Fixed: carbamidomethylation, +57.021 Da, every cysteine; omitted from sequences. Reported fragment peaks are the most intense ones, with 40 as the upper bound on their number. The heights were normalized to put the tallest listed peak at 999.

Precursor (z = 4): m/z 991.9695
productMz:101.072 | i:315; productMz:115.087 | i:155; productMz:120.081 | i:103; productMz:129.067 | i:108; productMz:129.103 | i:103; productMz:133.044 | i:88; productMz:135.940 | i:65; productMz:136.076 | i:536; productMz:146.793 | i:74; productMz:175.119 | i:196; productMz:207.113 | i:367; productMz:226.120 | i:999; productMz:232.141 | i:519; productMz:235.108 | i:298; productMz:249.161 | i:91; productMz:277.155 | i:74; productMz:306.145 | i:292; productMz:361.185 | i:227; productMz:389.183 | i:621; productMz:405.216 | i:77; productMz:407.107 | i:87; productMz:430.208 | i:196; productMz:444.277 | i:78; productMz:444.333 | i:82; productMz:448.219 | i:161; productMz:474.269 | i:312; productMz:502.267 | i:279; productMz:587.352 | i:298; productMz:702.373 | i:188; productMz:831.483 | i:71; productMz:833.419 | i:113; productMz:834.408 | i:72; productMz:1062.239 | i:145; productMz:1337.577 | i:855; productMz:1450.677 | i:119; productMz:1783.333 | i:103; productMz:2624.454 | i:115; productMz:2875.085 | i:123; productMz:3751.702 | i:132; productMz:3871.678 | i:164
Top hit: SFAAALNTQDTDTCLQYILPQYISEQCMDILEGR
Confidence: 90%
Modifications: only the fixed ones; Elemental formula: C170H266N44O59S3; Calculated mass: 3963.8329 Da; Explained intensity: 82%; Backbone bonds with an ion: 12 of 33; Protein match: Uncharacterized protein (HMPREF9195_01624, A0AA87NLG9); Position in protein: 189-222
Peaks accounted for: 175.119: y1 +R; 232.141: y2 +G; 361.185: y3 +E; 474.269: y4 +L; 587.352: y5 +I; 702.373: y6 +D; 833.419: y7 +M; 1337.577: y11; 1450.677: y12 +I; 235.108: b2 +SF; 306.145: b3 +A; 448.219: b5 +AA; 430.208: b5-H2O; 207.113: a2; 226.120: internal-PQ; 249.161: internal-YI-CO; 277.155: internal-YI; 389.183: internal-PQY; 405.216: internal-LQY; 407.107: internal-CMD; 502.267: internal-LPQY; 101.072: imm. Q; 120.081: imm. F; 133.044: imm. C(cam); 136.076: imm. Y

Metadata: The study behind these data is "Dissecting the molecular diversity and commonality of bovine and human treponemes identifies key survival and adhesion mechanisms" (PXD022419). Conditions of this sample: material: cell pellet. Protease: trypsin. What were the spectra measured on? Q Exactive.